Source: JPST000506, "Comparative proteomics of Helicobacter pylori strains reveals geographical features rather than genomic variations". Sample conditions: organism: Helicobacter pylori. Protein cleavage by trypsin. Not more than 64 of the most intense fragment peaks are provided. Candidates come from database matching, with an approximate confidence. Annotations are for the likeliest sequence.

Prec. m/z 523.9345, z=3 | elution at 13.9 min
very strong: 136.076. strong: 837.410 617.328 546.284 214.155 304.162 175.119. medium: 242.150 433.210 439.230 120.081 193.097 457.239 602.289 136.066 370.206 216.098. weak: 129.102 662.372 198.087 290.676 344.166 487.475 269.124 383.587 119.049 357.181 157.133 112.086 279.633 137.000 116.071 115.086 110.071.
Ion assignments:
  175.12 y1+
  304.16 y2+
  433.21 y3+
  546.28 y4+
  617.33 y5+
  837.41 y7+
  242.15 b2+
  370.21 b3+
  457.24 b4+
  439.23 b4-H2O+
  602.29 b5-H2O+
  214.16 a2+
  198.09 QS-H2O internal
  216.10 QS internal
  112.09 imm R-NH3
  136.08 imm Y
Leading candidate: [Carbamidomethyl]-ALQSYLGYALEER (70%); else another sequence or form (30%)